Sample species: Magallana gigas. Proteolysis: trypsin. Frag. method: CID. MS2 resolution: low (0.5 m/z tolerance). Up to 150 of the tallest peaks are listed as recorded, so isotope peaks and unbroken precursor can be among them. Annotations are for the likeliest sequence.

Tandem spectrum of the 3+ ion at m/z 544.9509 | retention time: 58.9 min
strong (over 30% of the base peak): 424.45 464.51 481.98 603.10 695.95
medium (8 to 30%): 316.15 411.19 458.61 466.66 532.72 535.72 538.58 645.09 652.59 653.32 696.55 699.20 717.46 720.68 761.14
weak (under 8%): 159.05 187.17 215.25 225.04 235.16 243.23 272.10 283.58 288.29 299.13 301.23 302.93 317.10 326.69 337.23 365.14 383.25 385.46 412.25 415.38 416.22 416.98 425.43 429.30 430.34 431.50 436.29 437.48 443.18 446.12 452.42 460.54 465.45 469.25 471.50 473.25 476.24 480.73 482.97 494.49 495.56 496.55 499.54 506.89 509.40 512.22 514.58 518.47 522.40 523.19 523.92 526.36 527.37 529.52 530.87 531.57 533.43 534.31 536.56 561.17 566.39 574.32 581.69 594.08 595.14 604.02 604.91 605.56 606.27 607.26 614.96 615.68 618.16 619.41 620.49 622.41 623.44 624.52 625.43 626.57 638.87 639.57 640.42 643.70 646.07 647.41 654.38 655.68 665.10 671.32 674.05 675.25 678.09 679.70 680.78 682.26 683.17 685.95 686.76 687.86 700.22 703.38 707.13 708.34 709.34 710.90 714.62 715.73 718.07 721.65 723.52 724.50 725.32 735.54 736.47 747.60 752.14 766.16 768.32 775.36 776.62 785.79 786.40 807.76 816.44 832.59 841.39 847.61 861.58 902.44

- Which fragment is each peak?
  y8(2+) (424.45) | y9(2+) (481.98) | y10(2+) (538.58) | y12(2+) (695.95) | y12(3+) (464.51) | b2 (243.23) | b5 (671.32) | b6 (786.40) | b5-H2O (653.32) | b6-H2O (768.32) | b3-H2O or y4-H2O (411.19) | y11(2+) or b10(2+) (603.10) | b5-H2O+i (654.38)

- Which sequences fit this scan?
  - ELWEIDPALHQPGK, secure, 99%

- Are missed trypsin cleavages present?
  Missed sites: 0.

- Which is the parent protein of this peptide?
  Electron transfer flavoprotein-ubiquinone oxidoreductase (A0A8W8LAQ8), residues 272 to 285; number of other genes with the same peptide: 3.

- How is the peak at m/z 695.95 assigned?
  The signal at m/z 695.95 corresponds to y12(2+), namely the last 12 residues (WEIDPALHQPGK), charge 2+.

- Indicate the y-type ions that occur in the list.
  y8, y9, y10 and y12.